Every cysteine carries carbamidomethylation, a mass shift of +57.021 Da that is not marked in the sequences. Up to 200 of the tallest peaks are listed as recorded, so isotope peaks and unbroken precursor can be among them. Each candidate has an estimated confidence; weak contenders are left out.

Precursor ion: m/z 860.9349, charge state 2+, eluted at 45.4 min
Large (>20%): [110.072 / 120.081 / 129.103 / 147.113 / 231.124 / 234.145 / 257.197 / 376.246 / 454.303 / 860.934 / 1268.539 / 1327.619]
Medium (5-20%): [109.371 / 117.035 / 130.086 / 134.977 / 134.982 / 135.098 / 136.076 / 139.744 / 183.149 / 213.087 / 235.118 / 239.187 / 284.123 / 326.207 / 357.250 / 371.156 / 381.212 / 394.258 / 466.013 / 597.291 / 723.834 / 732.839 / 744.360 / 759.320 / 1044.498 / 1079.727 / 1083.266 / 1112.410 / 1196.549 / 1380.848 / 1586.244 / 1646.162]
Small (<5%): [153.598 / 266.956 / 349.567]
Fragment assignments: 129.10: y1-H2O, 1327.62: y12, 376.25: b3-H2O, 110.07: imm. H, 860.93: precursor^2+, 257.20: b2, 120.08: imm. F, 147.11: y1, 234.15: y2, 732.84: y13^2+, 744.36: y6, 394.26: b3, 723.83: y13-H2O^2+, 239.19: b2-H2O, 130.09: y1-NH3, 381.21: y3, 1044.50: y9, 597.29: y5, 284.12: int PDA, 371.16: int PDAS
Interpretation: KKHPDASVNFSEFSK, confident, 99%
Modifications: none
Calculated monoisotopic mass: 1719.8580 Da
Explained intensity: 50%
Bonds covered: 8 of 14
Order not fixed by the main ion series: P4-A6, S7-N9, S11-E12

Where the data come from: The sample was taken from Mus musculus. Conditions of this sample: fraction: SAX fraction pH 11. Protease for the digest: trypsin. Fragmented using HCD.